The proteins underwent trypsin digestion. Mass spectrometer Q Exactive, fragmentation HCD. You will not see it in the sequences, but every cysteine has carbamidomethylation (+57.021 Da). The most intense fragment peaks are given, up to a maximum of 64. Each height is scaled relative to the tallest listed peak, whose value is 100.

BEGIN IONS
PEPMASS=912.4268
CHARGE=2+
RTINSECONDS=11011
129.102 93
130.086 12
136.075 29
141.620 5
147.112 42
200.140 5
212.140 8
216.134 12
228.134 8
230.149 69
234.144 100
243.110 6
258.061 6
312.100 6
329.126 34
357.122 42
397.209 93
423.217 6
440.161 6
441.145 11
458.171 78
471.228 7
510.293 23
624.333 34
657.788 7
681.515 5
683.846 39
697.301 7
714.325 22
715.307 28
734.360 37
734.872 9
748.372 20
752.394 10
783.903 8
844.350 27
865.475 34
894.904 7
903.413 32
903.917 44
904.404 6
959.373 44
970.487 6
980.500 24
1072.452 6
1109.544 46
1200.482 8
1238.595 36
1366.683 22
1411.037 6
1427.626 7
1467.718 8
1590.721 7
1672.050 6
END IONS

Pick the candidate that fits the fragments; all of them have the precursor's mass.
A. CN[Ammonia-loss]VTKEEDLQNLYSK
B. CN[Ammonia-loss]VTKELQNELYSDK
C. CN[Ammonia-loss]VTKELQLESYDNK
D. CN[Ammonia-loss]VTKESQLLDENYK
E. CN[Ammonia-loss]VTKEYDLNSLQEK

Option A. b and y ions matched in the spectrum: 25 for A, 11 for B, 11 for C, 11 for D and 11 for E.

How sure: strong, 90%
Ion assignments:
129.102	y1-H2O
130.086	y1-NH3
136.075	imm Y
147.112	y1
200.140	internal NL-CO
212.140	internal TK-H2O
216.134	y2-H2O
228.134	internal NL
230.149	internal TK
234.144	y2
243.110	internal QN
329.126	a3
357.122	b3
397.209	y3
440.161	b4-H2O
441.145	b4-NH3
458.171	b4
510.293	y4
624.333	y5
657.788	b11 2+
683.846	y11 2+
697.301	b6-H2O
714.325	b12 2+
715.307	b6
734.360	y12 2+
752.394	y6
783.903	y13 2+
844.350	b7
865.475	y7
903.413	precursor-H2O 2+
903.917	precursor-NH3 2+
959.373	b8
980.500	y8
1072.452	b9
1109.544	y9
1238.595	y10
1366.683	y11
1427.626	b12
1467.718	y12
1590.721	b13